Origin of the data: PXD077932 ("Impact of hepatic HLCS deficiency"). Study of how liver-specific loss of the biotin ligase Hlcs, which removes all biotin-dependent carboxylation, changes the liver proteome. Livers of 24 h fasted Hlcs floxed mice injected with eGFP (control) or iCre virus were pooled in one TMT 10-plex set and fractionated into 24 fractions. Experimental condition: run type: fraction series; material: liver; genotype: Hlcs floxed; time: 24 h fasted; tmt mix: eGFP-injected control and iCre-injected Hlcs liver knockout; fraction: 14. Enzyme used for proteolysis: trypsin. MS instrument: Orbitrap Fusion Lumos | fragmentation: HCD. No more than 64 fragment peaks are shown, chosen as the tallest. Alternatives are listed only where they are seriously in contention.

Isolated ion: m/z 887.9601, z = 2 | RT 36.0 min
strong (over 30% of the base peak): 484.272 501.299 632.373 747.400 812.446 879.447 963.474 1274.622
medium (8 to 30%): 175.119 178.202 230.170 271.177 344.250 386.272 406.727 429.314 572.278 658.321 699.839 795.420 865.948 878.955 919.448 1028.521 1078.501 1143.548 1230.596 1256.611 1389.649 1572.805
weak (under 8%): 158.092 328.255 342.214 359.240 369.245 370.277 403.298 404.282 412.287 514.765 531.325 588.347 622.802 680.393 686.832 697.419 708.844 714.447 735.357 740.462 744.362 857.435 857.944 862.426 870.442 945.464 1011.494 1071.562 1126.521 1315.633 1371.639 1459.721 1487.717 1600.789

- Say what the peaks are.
  - y12, 1274.62
- y6, 632.37
- y9, 963.47
- b5, 812.45
- prec-NH3++, 879.45
- b2, 501.30
- y7, 747.40
- b2-NH3, 484.27
- y1, 175.12
- b8, 1143.55
- b7, 1028.52
- b1, 386.27
- prec-H2O++, 878.96
- b5-NH3, 795.42
- b11-H2O++, 699.84
- b8++, 572.28
- y13, 1389.65
- y12-H2O, 1256.61
- a13, 1572.81
- tag ion, 230.17
- b10++, 658.32
- y10, 1078.50
- y2-NH3, 271.18
- b4-NH3, 680.39
- b9++, 622.80
- b8-NH3, 1126.52
- b12++, 744.36
- b7-NH3, 1011.49
- b11++, 708.84
- b13, 1600.79
- b7++, 514.77
- y13-H2O, 1371.64
- a12, 1459.72
- b12, 1487.72
- y9-H2O, 945.46
- y8, 862.43
- b4, 697.42
- y1-NH3, 158.09
- y5, 531.33
- y3, 359.24
- y3-NH3, 342.21
- b12-H2O++, 735.36
- b10, 1315.63

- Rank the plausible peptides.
  (+229.16)-RDPVDTDDTATALR (99%)

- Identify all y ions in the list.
  y1, y3, y5, y6, y7, y8, y9, y10, y12 and y13.